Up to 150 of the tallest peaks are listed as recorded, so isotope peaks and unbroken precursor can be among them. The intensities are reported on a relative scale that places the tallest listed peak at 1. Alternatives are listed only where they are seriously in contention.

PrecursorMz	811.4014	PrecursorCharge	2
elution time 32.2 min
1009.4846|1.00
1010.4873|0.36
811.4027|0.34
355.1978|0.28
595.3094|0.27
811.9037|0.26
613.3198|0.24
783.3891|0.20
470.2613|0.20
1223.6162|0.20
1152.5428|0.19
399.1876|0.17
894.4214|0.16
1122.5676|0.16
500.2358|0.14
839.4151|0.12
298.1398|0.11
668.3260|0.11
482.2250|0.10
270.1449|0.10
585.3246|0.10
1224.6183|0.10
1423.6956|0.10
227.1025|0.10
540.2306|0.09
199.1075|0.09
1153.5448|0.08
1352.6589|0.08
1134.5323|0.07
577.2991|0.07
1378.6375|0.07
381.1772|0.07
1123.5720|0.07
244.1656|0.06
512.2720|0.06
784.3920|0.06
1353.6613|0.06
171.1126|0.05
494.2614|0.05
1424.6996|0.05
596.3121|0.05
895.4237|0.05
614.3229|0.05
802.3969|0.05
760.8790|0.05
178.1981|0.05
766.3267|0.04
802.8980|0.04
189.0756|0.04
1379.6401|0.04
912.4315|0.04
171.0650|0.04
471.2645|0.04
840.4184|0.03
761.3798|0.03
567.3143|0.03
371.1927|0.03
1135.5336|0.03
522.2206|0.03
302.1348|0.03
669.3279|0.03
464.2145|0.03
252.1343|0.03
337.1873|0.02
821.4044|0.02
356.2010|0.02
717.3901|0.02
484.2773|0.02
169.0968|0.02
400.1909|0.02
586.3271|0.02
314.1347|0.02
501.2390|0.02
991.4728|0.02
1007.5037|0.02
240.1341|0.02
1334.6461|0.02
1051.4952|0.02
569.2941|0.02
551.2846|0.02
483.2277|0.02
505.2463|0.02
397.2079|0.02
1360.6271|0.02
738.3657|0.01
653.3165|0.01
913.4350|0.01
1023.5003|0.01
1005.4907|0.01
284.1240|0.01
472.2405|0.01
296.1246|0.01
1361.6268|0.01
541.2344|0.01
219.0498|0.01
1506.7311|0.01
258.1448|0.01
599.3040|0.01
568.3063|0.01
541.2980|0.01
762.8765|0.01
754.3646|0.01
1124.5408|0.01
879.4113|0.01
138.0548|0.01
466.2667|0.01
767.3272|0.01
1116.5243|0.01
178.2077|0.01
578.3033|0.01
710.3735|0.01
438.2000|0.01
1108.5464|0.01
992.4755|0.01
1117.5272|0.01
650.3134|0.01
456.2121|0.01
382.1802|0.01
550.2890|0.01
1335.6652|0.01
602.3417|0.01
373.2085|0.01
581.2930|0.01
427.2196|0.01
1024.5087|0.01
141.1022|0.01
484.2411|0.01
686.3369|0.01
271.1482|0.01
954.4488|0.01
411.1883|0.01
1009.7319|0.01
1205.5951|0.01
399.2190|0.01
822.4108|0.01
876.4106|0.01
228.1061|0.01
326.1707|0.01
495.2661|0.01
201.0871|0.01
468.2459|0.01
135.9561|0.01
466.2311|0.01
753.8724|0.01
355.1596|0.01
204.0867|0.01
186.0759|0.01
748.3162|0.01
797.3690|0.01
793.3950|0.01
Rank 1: TPAETLPEPSEPEKP (confidence 0.99)
Mods: none
Mass error: -0.0 ppm
Cleavages seen: 14 of 14
Protein's organism: Physcomitrium patens
Measured neutral mass: 1620.788 Da
Peak assignments:
141.1022: internal PA-28
169.0968: internal PA
171.1126: a2
199.1075: b2
201.0871: internal AE
227.1025: internal PE
228.1061: internal PE iso1
240.1341: internal EK-18
244.1656: y2
252.1343: b3-18
258.1448: internal EK
270.1449: b3
271.1482: b3 iso1
284.1240: internal AET-18
296.1246: internal EPS-18
298.1398: internal PAE
302.1348: internal AET
314.1347: internal EPS
355.1978: y3-18
356.2010: y3-18 iso1
371.1927: a4
373.2085: y3
381.1772: b4-18
382.1802: b4-18 iso1
399.1876: b4
400.1909: b4 iso1
411.1883: internal PEPS
470.2613: y4
471.2645: y4 iso1
472.2405: a5
482.2250: b5-18
483.2277: b5-18 iso1
484.2411: internal EPEK
500.2358: b5
501.2390: b5 iso1
505.2463: y9^2
512.2720: internal PAETL
540.2306: internal PEPSE
541.2344: internal PEPSE iso1
581.2930: y5-18
585.3246: a6
586.3271: a6 iso1
595.3094: b6-18
596.3121: b6-18 iso1
599.3040: y5
613.3198: b6
614.3229: b6 iso1
668.3260: y6-18
669.3279: y6-18 iso1
686.3369: y6
710.3735: b7
753.8724: b14^2
760.8790: y14^2
761.3798: y14^2 iso1
783.3891: y7
784.3920: y7 iso1
802.3969: p-18^2
802.8980: p-18^2 iso1
811.4027: p^2
811.9037: p^2 iso1
821.4044: b8-18
822.4108: b8-18 iso1
839.4151: b8
840.4184: b8 iso1
894.4214: y8-18
895.4237: y8-18 iso1
912.4315: y8
913.4350: y8 iso1
991.4728: y9-18
992.4755: y9-18 iso1
1005.4907: b10-18
1009.4846: y9
1010.4873: y9 iso1
1023.5003: b10
1024.5087: b10 iso1
1122.5676: y10
1123.5720: y10 iso1
1124.5408: a11
1134.5323: b11-18
1135.5336: b11-18 iso1
1152.5428: b11
1153.5448: b11 iso1
1205.5951: y11-18
1223.6162: y11
1224.6183: y11 iso1
1334.6461: y12-18
1352.6589: y12
1353.6613: y12 iso1
1360.6271: b13-18
1361.6268: b13-18 iso1
1378.6375: b13
1379.6401: b13 iso1
1423.6956: y13
1424.6996: y13 iso1
1506.7311: b14

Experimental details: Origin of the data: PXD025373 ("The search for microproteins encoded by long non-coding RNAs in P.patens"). organism=Physcomitrium patens. Sample details: material: gametophore; extract: endogenous peptides. Digestion enzyme: none used. MS/MS on Q Exactive HF, fragmentation by HCD.